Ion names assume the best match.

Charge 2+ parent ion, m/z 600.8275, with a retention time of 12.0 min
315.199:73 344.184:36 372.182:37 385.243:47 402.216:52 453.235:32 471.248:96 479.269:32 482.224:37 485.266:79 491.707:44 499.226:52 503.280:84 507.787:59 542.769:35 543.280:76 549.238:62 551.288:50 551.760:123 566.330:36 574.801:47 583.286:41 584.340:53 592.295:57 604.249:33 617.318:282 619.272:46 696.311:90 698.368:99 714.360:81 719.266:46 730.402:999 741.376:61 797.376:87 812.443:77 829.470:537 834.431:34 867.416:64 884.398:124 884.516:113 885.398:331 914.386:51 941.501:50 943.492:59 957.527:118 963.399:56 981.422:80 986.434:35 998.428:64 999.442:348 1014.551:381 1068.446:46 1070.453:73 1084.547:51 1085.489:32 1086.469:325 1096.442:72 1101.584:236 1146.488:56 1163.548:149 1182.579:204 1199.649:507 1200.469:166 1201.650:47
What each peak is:
m/z 315.199: y(3)
m/z 503.280: y(5)
m/z 617.318: y(6)
m/z 730.402: y(7)
m/z 829.470: y(8)
m/z 957.527: y(9)
m/z 479.269: y(9)(2+)
m/z 1014.551: y(10)
m/z 507.787: y(10)(2+)
m/z 1101.584: y(11)
m/z 551.288: y(11)(2+)
m/z 372.182: b(4)
m/z 471.248: b(5)
m/z 584.340: b(6)
m/z 698.368: b(7)
m/z 485.266: y(5)-H2O
m/z 812.443: y(8)-NH3
m/z 1084.547: y(11)-NH3
m/z 453.235: b(5)-H2O
m/z 566.330: b(6)-H2O
Proposed peptide: VSGQVINTSPAK, probability 99%
Modified residues: none
Monoisotopic mass: 1199.6510 Da
Share of listed intensity explained: 45%
Bond coverage: 8 of 11
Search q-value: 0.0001
From protein: aldehyde dehydrogenase (NAD(+)) (PDIGIT_LOCUS9962, A0A9W4UIK8)
Taxon: Periconia digitata

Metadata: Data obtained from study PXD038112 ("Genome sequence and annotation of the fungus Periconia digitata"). The sample analysed here came from Periconia digitata. Recorded for this sample: strain: Y3 (CNCM I-4278); material: mycelium. Digest: trypsin. MS instrument: timsTOF Pro.